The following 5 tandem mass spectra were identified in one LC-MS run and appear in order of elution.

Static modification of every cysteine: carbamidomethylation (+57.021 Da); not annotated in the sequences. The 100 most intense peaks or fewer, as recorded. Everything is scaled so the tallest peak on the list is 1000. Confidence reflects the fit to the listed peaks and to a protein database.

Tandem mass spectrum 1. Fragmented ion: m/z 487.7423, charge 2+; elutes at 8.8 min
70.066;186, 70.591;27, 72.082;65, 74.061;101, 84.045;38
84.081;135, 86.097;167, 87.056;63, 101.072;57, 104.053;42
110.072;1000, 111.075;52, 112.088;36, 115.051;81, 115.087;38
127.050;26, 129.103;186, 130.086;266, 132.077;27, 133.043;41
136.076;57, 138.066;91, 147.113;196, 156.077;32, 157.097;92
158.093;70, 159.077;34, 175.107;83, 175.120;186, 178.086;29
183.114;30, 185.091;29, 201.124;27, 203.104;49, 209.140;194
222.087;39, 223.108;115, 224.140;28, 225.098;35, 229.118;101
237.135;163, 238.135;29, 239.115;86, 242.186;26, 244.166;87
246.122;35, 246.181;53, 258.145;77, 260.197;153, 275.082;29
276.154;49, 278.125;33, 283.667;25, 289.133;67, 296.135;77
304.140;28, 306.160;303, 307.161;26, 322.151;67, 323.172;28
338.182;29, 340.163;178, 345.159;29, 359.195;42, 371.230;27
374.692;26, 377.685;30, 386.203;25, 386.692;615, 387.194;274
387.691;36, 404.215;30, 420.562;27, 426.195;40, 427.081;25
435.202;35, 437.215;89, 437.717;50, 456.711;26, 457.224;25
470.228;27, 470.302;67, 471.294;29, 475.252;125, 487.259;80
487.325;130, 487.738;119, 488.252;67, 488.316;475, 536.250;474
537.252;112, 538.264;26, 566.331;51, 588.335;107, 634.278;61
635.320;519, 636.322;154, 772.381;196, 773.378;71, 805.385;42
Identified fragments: 175.12 is y(1) +R | 306.16 is y(2) +M | 435.20 is y(3) +E | 536.25 is y(4) +T | 635.32 is y(5) +V | 772.38 is y(6) +H | 386.69 is y(6)^2 | 437.22 is y(7)^2 +T | 203.10 is b(2) +TT | 340.16 is b(3) +H | 158.09 is y(1)-NH3 | 289.13 is y(2)-NH3 | 377.69 is y(6)-H2O^2 | 185.09 is b(2)-H2O | 322.15 is b(3)-H2O | 74.06 is a(1) | 175.11 is a(2) | 487.74 is p^2 | 183.11 is internal VT-H2O | 201.12 is internal VT | 209.14 is internal HV-CO | 237.14 is internal HV | 239.12 is internal TH | 338.18 is internal THV | 72.08 is immonium V | 84.05 is immonium E-H2O | 104.05 is immonium M | 110.07 is immonium H | 112.09 is immonium R-NH3 | 111.08 is immonium H isotope | 307.16 is y(2) isotope | 387.19 is y(6)^2 isotope | 387.69 is y(6)^2 2nd isotope | 437.72 is y(7)^2 isotope | 537.25 is y(4) isotope | 636.32 is y(5) isotope | 773.38 is y(6) isotope
Sequence: TTHVTEMR, 99%

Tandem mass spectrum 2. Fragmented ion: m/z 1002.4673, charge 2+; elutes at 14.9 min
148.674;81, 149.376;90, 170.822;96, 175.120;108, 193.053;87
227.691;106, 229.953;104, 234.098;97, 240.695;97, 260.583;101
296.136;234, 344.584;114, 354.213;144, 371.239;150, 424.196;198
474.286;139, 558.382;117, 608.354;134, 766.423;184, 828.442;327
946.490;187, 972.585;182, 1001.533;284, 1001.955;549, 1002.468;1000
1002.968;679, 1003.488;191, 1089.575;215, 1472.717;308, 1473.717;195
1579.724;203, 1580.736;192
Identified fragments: 175.12 is y(1) +R | 371.24 is y(3) +PV | 828.44 is y(7) | 1579.72 is y(14) | 296.14 is b(3) +TGH | 424.20 is b(4) +Q | 354.21 is y(3)-NH3 | 1580.74 is y(14) isotope
Sequence: TGHQCSMSTGKPTCVPVR picked at isotope +1, 90%

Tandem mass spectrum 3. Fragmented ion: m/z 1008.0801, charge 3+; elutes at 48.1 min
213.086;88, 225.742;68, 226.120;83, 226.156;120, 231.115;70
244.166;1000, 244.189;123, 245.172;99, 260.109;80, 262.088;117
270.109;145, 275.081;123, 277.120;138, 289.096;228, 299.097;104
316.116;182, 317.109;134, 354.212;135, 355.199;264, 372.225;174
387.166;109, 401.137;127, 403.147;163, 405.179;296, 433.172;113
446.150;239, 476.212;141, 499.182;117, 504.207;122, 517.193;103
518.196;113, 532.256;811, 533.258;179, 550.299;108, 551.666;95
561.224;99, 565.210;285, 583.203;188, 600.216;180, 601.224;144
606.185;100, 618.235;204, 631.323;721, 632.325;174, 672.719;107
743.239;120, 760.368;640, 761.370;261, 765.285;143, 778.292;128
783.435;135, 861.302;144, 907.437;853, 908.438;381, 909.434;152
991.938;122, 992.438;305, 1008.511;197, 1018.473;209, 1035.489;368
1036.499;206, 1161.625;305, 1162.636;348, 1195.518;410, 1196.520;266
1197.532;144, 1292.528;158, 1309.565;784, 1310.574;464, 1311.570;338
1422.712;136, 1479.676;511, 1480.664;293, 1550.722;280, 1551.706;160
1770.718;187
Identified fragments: 244.17 is y(2) +PK | 372.23 is y(3) +Q | 532.26 is y(4) +C | 631.32 is y(5) +V | 760.37 is y(6) +E | 907.44 is y(7) +F | 1035.49 is y(8) +Q | 1195.52 is y(9) +C | 1309.57 is y(10) +N | 1479.68 is y(12) +GL | 1550.72 is y(13) +A | 991.94 is y(17)^2 | 317.11 is b(3) +NSD | 446.15 is b(4) +E | 517.19 is b(5) +A | 618.24 is b(6) +T | 226.16 is y(2)-H2O | 354.21 is y(3)-H2O | 355.20 is y(3)-NH3 | 1018.47 is y(8)-NH3 | 1292.53 is y(10)-NH3 | 299.10 is b(3)-H2O | 499.18 is b(5)-H2O | 861.30 is b(8)-H2O | 213.09 is internal PD | 226.12 is internal QP | 260.11 is internal VC | 262.09 is internal TC | 270.11 is internal PDG | 275.08 is internal NC | 277.12 is internal FE | 289.10 is internal CQ | 316.12 is internal DEA | 387.17 is internal QFE-H2O | 403.15 is internal SDEA | 405.18 is internal QFE | 433.17 is internal PDGY | 504.21 is internal PDGYA | 565.21 is internal CQFE | 245.17 is y(2) isotope | 518.20 is b(5) isotope | 533.26 is y(4) isotope | 632.33 is y(5) isotope | 761.37 is y(6) isotope | 908.44 is y(7) isotope | 909.43 is y(7) 2nd isotope | 992.44 is y(17)^2 isotope | 1036.50 is y(8) isotope | 1196.52 is y(9) isotope | 1197.53 is y(9) 2nd isotope | 1310.57 is y(10) isotope | 1311.57 is y(10) 2nd isotope
Sequence: NSDEATCTCPDGYAGLNCQFEVCQPK picked at isotope +1, 99%

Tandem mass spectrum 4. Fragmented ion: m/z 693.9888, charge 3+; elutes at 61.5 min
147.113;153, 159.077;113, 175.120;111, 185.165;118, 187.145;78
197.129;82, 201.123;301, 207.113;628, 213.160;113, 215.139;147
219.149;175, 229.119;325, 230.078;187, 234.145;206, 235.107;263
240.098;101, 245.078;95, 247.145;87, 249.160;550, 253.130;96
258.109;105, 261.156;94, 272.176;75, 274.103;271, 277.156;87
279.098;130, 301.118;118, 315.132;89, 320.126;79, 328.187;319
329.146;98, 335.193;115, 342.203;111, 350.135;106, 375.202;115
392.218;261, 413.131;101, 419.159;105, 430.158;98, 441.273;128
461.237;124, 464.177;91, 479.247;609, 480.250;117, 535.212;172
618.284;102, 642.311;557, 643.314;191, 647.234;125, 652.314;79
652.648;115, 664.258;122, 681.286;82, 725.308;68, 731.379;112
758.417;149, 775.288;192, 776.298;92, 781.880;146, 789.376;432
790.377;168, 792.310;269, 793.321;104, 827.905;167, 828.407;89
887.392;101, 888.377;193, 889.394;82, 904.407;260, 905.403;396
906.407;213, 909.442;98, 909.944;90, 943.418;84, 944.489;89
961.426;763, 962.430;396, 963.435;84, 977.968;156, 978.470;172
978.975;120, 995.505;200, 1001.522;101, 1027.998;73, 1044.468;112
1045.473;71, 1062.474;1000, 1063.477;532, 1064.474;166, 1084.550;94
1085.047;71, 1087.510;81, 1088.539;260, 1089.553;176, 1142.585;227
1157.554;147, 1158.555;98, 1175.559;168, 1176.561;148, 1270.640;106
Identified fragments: 147.11 is y(1) +K | 234.15 is y(2) +S | 335.19 is y(3) +T | 392.22 is y(4) +G | 479.25 is y(5) +S | 642.31 is y(6) +Y | 789.38 is y(7) +F | 904.41 is y(8) +D | 961.43 is y(9) +G | 1062.47 is y(10) +T | 1175.56 is y(11) +L | 235.11 is b(2) +AY | 350.14 is b(3) +D | 464.18 is b(4) +N | 535.21 is b(5) +A | 664.26 is b(6) +E | 792.31 is b(7) +Q | 905.40 is b(8) +L | 461.24 is y(5)-H2O | 943.42 is y(9)-H2O | 1044.47 is y(10)-H2O | 1157.55 is y(11)-H2O | 1270.64 is y(12)-H2O | 647.23 is b(6)-NH3 | 775.29 is b(7)-NH3 | 887.39 is b(8)-H2O | 888.38 is b(8)-NH3 | 207.11 is a(2) | 159.08 is internal TG | 187.15 is internal LT-CO | 197.13 is internal LT-H2O | 215.14 is internal LT | 230.08 is internal DN | 240.10 is internal EQ-H2O | 258.11 is internal EQ | 274.10 is internal TGD | 279.10 is internal YD | 315.13 is internal NAE | 320.13 is internal GDF | 329.15 is internal AEQ | 430.16 is internal DNAE | 480.25 is y(5) isotope | 643.31 is y(6) isotope | 776.30 is b(7)-NH3 isotope | 790.38 is y(7) isotope | 906.41 is b(8) isotope | 962.43 is y(9) isotope | 963.44 is y(9) 2nd isotope | 1045.47 is y(10)-H2O isotope | 1063.48 is y(10) isotope | 1064.47 is y(10) 2nd isotope | 1158.56 is y(11)-H2O isotope | 1176.56 is y(11) isotope
Sequence: AYDNAEQLLTGDFYSGTSK, 99%

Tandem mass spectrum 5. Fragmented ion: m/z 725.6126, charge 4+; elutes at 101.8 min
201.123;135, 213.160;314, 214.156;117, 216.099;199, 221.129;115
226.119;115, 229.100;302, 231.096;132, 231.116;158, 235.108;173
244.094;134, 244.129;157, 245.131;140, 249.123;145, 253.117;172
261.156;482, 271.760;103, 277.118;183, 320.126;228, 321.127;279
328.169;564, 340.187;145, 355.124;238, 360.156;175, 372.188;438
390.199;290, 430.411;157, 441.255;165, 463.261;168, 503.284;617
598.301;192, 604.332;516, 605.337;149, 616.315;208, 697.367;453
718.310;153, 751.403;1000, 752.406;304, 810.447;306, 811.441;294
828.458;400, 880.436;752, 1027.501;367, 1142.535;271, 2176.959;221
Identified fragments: 261.16 is y(2) +NK | 390.20 is y(3) +E | 503.28 is y(4) +L | 604.33 is y(5) +T | 751.40 is y(6) +F | 880.44 is y(7) +E | 1027.50 is y(8) +F | 1142.54 is y(9) +D | 213.16 is b(2) +VL | 828.46 is b(7) | 244.13 is y(2)-NH3 | 372.19 is y(3)-H2O | 697.37 is b(6)-H2O | 810.45 is b(7)-H2O | 201.12 is internal LS | 216.10 is internal SQ | 221.13 is internal FT-CO | 229.10 is internal PM | 231.10 is internal TE | 231.12 is internal MV | 244.09 is internal QD | 245.13 is internal LM | 249.12 is internal FT | 277.12 is internal FE | 328.17 is internal PMV | 441.26 is internal LPMV | 605.34 is y(5) isotope | 752.41 is y(6) isotope
Sequence: VLSQWTLPMVLMTEQDFEFTLENK, 90%

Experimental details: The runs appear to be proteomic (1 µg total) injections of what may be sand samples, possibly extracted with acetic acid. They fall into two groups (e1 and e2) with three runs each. The enzyme used for digestion was trypsin. The spectra were recorded with HCD fragmentation.